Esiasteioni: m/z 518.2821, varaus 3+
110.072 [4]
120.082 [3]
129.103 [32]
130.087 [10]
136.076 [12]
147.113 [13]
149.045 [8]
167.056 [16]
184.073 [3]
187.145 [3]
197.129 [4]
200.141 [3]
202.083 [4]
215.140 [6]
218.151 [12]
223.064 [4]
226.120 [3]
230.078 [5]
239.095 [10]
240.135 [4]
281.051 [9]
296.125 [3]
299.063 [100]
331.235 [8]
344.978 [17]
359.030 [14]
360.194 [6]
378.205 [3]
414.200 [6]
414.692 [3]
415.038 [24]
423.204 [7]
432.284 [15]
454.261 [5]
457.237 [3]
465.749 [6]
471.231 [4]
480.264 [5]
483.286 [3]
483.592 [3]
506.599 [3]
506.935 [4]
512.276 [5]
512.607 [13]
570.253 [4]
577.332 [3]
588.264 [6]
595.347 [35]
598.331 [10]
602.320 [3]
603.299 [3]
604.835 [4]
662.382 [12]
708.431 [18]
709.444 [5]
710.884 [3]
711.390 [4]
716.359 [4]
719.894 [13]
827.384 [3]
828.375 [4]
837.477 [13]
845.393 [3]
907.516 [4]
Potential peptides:
- NDKTEKEIYTLAK [0.99]
PTMs: none | Error: +6.5 ppm | Intensity explained: 54% | Cleavages seen: 11 of 12 | Organism: Homo sapiens
Peak assignments: 147.113 [y1]; 218.151 [y2]; 331.235 [y3]; 432.284 [y4]; 595.347 [y5]; 708.431 [y6]; 837.477 [y7]; 483.286 [y8++]; 598.331 [y10++]; 662.382 [y11++]; 719.894 [y12++]; 480.264 [y12+++]; 230.078 [b2]; 588.264 [b5]; 716.359 [b6]; 423.204 [b7++]; 129.103 [y1-H2O]; 130.087 [y1-NH3]; 200.141 [y2-H2O]; 577.332 [y5-H2O]; 710.884 [y12-H2O++]; 570.253 [b5-H2O]; 828.375 [b7-NH3]; 414.200 [b7-H2O++]; 414.692 [b7-NH3++]; 471.231 [b8-NH3++]; 202.083 [a2]; 512.276 [precursor-H2O+++]; 512.607 [precursor-NH3+++]; 187.145 [int TL-CO]; 197.129 [int TL-H2O]; 215.140 [int TL]; 360.194 [int IYT-H2O]; 378.205 [int IYT]; 136.076 [imm(Y)]; 711.390 [y12-H2O++ M+1]

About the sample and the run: Organism(s): Homo sapiens. The peptides result from digestion with trypsin. Precursor fragmentation: HCD.